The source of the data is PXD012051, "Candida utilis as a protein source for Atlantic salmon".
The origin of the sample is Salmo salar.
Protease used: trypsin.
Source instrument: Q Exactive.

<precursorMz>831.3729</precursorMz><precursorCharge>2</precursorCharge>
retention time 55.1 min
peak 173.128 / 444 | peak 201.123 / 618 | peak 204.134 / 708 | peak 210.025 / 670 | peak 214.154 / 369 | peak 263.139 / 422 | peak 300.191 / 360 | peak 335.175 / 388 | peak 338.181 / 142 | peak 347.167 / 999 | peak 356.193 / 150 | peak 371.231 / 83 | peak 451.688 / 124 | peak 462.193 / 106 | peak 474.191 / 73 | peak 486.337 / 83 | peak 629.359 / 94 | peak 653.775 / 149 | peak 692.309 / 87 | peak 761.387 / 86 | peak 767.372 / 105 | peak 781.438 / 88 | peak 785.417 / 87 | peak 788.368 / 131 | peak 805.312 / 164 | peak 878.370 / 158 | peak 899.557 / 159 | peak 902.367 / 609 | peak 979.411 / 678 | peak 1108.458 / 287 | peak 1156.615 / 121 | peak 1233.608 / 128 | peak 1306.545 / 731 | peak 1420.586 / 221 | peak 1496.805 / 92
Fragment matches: y3 = 347.167; y4 = 462.193; y6 = 692.309; y8 = 878.370; y9 = 979.411; y10 = 1108.458; y12 = 1306.545; y12++ = 653.775; y13 = 1420.586; b3 = 356.193; b3-H2O = 338.181; b7-NH3 = 767.372; a2 = 214.154
Potential peptides:
- QLNPTETGEMVDGDR	99%
PTMs: none
Chemical formula: C66H108N20O28S
Monoisotopic mass: 1660.7363 Da
Mass error: -3.0 ppm
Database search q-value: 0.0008
Source protein: Plasma protease C1 inhibitor (LOC106602690, A0A1S3RGH0)
Location: 157-171
Measured neutral mass: 1660.731 Da